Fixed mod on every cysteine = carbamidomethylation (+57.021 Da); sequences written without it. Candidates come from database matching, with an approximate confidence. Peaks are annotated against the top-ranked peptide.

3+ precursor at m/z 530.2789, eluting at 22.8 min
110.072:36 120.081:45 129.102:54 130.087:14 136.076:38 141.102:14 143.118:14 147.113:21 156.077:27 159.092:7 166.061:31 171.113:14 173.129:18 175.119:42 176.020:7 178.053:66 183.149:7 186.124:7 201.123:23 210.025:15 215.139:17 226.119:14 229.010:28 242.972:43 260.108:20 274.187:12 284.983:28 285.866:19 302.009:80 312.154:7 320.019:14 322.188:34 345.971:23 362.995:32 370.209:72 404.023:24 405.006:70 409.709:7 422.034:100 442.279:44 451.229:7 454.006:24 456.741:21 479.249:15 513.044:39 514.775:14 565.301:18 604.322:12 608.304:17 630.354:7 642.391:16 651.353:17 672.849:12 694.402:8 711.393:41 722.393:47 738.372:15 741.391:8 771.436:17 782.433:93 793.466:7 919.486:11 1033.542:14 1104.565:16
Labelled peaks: {"imm(H)": 110.07, "imm(F)": 120.08, "y1": 175.12, "a2": 201.12, "y3++": 226.12, "y2": 322.19, "y3": 451.23, "y10-NH3++": 608.30, "y5": 711.39, "y12++": 738.37, "y6": 782.43, "y7": 919.49, "y9": 1104.57}
Ranked matches:
1) IDKQGQHAFIEFR, probability 99%
Modifications: none
Elemental formula: C72H109N21O20
Calculated monoisotopic mass: 1587.8158 Da
Precursor error: -0.6 ppm
Backbone bonds with an ion: 8 of 12
Observed mass: 1587.815 Da

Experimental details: The protein sample was treated with trypsin for digestion. Mass spectrometer Q Exactive HF, fragmentation HCD.